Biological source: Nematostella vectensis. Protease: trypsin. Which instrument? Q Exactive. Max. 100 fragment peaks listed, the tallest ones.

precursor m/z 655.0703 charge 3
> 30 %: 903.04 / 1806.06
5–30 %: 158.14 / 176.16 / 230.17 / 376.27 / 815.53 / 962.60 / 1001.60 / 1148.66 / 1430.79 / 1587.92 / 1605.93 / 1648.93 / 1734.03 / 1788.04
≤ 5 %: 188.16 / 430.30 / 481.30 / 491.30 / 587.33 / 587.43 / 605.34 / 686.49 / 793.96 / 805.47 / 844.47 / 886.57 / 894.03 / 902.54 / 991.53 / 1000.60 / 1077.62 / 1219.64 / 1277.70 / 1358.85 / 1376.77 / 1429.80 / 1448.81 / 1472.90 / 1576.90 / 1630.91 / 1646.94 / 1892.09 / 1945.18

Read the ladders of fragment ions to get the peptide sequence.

The 3+ precursor ion, m/z 655.0703, has neutral mass 1962.189 Da.

From the C-terminus, the y series, with water plus one proton (19.018) as its origin:
y1 376.27: +357.25 = K(+229.16)
y2 491.30: +115.03 = D
y3 605.34: +114.04 = N
y4 962.60: +357.26 = K(+229.16)
y5 1077.62: +115.02 = D
y6 1148.66: +71.04 = A
y7 1277.70: +129.04 = E
y8 1376.77: +99.07 = V
How far from the last y ion to MH+? 586.43 = K(+229.16) with the terminal +229.16

b fragments, read from the N-terminus, starting with one proton (1.007):
b1 587.43: +586.42 = K(+229.16) with the terminal +229.16
b2 686.49: +99.06 = V
b3 815.53: +129.04 = E
b4 886.57: +71.04 = A
b5 1001.60: +115.03 = D
b6 1358.85: +357.25 = K(+229.16)
b7 1472.90: +114.05 = N
b8 1587.92: +115.02 = D
The whole peptide (MH+ - H2O) lies 357.27 above the last b ion, matching K(+229.16)

The spectrum is assigned to (tmt)-K(tmt)VEADK(tmt)NDK(tmt), calculated mass 1962.192 Da.

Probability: 99%
Ion assignments: y1 (376.27), y2 (491.30), y3 (605.34), y4 (962.60), y5 (1077.62), y6 (1148.66), y7 (1277.70), y8 (1376.77), b1 (587.43), b2 (686.49), b3 (815.53), b4 (886.57), b5 (1001.60), b6 (1358.85), b7 (1472.90), b8 (1587.92), y3-H2O (587.33), cleaved tag (230.17)